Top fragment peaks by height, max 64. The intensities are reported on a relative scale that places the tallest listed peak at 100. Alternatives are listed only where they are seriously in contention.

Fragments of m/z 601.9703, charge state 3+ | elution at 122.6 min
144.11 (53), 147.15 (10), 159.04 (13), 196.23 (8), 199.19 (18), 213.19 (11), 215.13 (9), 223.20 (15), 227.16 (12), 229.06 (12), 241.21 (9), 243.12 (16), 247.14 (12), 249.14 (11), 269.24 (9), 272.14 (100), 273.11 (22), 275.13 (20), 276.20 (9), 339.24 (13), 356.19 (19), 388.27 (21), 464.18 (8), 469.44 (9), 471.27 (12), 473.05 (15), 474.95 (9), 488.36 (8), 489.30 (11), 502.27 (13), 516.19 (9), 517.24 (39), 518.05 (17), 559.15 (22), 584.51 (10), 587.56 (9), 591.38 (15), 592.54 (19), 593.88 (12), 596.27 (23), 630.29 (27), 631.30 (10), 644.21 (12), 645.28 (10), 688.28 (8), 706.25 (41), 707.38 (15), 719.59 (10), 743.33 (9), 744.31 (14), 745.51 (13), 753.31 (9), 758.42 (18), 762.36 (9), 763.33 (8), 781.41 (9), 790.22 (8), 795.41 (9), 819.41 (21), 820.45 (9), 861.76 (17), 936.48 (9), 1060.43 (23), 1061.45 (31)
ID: (+42.01)-TMLELINQLDGFDPR [probable, 90%]
Modified residues: acetylation on the N-terminus; Calculated monoisotopic mass: 1802.8873 Da; Explained intensity: 46%; Observed mass: 1802.889 Da
Marked peaks:
144.11 53 b1
147.15 10 unassigned
159.04 13 unassigned
196.23 8 unassigned
199.19 18 unassigned
213.19 11 unassigned
215.13 9 unassigned
223.20 15 unassigned
227.16 12 unassigned
229.06 12 unassigned
241.21 9 unassigned
243.12 16 unassigned
247.14 12 a2
249.14 11 unassigned
269.24 9 unassigned
272.14 100 y2
273.11 22 unassigned
275.13 20 b2
276.20 9 unassigned
339.24 13 unassigned
356.19 19 unassigned
388.27 21 b3
464.18 8 unassigned
469.44 9 unassigned
471.27 12 unassigned
473.05 15 unassigned
474.95 9 unassigned
488.36 8 unassigned
489.30 11 unassigned
502.27 13 unassigned
516.19 9 unassigned
517.24 39 b4
518.05 17 b4 isotope
559.15 22 unassigned
584.51 10 unassigned
587.56 9 unassigned
591.38 15 y5
592.54 19 unassigned
593.88 12 unassigned
596.27 23 precursor-18^3+
630.29 27 b5
631.30 10 b5 isotope
644.21 12 unassigned
645.28 10 unassigned
688.28 8 y6-18
706.25 41 y6
707.38 15 y6 isotope
719.59 10 unassigned
743.33 9 b6
744.31 14 unassigned
745.51 13 unassigned
753.31 9 unassigned
758.42 18 unassigned
762.36 9 unassigned
763.33 8 unassigned
781.41 9 unassigned
790.22 8 unassigned
795.41 9 unassigned
819.41 21 y7
820.45 9 y7 isotope
861.76 17 unassigned
936.48 9 unassigned
1060.43 23 unassigned
1061.45 31 y9

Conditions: The study's record names Homo sapiens and Mus musculus. Sample details: extract: in-gel tryptic digest. For digestion, trypsin was used. Acquisition: HCD on Orbitrap Fusion Lumos. The fragment scans are low resolution (about ±0.5 m/z).